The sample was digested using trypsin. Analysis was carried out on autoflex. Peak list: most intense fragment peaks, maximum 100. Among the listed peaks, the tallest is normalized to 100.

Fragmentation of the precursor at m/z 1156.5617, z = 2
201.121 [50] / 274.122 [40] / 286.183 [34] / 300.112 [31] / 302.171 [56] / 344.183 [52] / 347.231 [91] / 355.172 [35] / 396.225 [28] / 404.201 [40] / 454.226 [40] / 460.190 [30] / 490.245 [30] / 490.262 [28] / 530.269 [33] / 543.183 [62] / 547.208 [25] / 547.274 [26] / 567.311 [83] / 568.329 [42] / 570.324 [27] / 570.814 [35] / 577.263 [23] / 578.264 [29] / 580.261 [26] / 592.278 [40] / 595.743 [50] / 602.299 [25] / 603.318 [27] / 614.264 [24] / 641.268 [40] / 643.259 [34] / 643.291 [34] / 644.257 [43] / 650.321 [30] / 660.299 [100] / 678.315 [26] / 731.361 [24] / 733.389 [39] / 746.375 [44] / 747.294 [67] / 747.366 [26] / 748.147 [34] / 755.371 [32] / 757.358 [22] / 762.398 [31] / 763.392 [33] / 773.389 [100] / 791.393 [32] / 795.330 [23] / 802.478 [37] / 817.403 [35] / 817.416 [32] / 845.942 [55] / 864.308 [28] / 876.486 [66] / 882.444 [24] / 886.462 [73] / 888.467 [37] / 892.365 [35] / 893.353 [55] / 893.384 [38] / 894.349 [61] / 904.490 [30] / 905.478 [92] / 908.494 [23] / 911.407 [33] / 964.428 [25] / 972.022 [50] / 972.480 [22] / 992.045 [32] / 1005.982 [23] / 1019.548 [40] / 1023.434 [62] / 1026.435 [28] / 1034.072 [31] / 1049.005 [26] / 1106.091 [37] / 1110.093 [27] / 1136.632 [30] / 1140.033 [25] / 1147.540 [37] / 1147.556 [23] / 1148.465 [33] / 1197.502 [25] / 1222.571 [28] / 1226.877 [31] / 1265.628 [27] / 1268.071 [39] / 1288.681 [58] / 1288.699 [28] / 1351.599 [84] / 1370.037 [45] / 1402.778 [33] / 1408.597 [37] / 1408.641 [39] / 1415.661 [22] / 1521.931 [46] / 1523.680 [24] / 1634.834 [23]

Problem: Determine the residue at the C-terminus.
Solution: K, that is, lysine.

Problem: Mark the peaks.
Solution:
| m/z | ion |
|---|---|
| 347.231 | y(3) |
| 567.311 | y(5) |
| 817.403 | y(7) |
| 1222.571 | y(10) |
| 1351.599 | y(11) |
| 1408.641 | y(12) |
| 1005.982 | y(18)(2+) |
| 201.121 | b(2) |
| 302.171 | b(3) |
| 490.245 | b(5) |
| 547.274 | b(6) |
| 678.315 | b(7) |
| 791.393 | b(8) |
| 904.490 | b(9) |
| 660.299 | b(7)-18 |
| 773.389 | b(8)-18 |
| 886.462 | b(9)-18 |
| 650.321 | a(7) |
| 876.486 | a(9) |
| 1147.556 | precursor-18(2+) |

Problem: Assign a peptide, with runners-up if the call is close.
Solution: SLTTSGMLLGEEEFSYGYSLK - confident